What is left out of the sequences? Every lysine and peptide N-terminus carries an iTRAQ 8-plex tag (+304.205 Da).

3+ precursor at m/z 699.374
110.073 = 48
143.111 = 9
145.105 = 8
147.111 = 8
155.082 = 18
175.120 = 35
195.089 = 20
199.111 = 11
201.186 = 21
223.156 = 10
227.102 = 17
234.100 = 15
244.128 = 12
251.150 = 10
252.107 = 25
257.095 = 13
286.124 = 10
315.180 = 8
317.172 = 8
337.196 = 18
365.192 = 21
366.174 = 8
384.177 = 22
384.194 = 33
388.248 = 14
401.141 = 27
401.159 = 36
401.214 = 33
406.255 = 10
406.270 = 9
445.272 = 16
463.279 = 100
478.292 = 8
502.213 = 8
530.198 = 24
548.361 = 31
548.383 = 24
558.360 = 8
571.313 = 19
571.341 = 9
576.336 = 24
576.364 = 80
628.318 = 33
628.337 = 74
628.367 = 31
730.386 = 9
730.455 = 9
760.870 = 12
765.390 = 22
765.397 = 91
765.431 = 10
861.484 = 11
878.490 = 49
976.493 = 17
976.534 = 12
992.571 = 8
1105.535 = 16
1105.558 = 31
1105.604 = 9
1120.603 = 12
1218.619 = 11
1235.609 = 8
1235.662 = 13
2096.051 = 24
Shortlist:
1. TGIPGMDEILHGGIPER: 0.99
Molecular formula: C84[13C]7H150N25[15N]O28S
Matched intensity: 67%
Taxon: Thermococcus eurythermalis
Measured neutral mass: 2095.100 Da
Identified fragments:
* 110.073 = imm H
* 155.082 = int PG
* 175.120 = y1
* 195.089 = int HG
* 199.111 = int PE-28
* 223.156 = int LH-28
* 227.102 = int PE
* 251.150 = int LH
* 252.107 = int HGG
* 286.124 = int PGM
* 365.192 = int LHGG
* 384.194 = y3-17
* 401.141 = int PGMD
* 401.214 = y3
* 406.255 = b1
* 445.272 = b2-18
* 463.279 = b2
* 530.198 = int PGMDE
* 548.361 = a3
* 558.360 = b3-18
* 571.313 = y5
* 576.364 = b3
* 628.337 = y6
* 730.455 = b5
* 760.870 = y14^2
* 765.397 = y7
* 861.484 = b6
* 878.490 = y8
* 976.493 = b7
* 1105.558 = b8
* 1120.603 = y10
* 1218.619 = b9
* 1235.662 = y11

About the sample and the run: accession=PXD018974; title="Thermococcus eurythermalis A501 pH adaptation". The sample derives from Thermococcus eurythermalis. Experimental condition: strain: A501; material: cells; medium: Thermococcales rich medium; time: mid-exponential phase; mixed conditions: pH 4, pH 7 (control), pH 9; genome: CP008887-CP008888. Protein digestion was performed with trypsin. Measured on TripleTOF 5600.